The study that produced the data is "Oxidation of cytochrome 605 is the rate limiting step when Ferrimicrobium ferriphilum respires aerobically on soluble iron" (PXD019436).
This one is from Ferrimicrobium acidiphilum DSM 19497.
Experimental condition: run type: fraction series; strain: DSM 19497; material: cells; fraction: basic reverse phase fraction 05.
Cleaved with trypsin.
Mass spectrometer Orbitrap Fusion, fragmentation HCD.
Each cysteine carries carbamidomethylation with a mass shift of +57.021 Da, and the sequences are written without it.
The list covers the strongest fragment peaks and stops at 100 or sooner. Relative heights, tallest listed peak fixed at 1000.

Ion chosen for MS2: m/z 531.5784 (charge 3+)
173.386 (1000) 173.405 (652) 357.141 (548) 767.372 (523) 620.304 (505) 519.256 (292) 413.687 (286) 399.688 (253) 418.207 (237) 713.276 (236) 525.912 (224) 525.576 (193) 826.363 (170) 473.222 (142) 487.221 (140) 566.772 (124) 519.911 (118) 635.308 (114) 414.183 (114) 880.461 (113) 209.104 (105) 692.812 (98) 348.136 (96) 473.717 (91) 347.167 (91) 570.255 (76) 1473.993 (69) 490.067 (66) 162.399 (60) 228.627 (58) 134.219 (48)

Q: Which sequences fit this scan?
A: AHDHHDIFTTAGDR, probability 99%

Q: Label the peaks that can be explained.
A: b2 (209.104) | y3 (347.167) | b6-H2O 2+ (348.136) | b6 2+ (357.141) | b7 2+ (413.687) | y4 (418.207) | b8 2+ (487.221) | y5 (519.256) | prec-H2O 3+ (525.576) | prec-NH3 3+ (525.912) | y10 2+ (566.772) | y6 (620.304) | y11 2+ (635.308) | y12 2+ (692.812) | b6 (713.276) | y7 (767.372) | b7 (826.363) | y8 (880.461)

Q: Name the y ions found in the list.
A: y3, y4, y5, y6, y7, y8, y10, y11 and y12.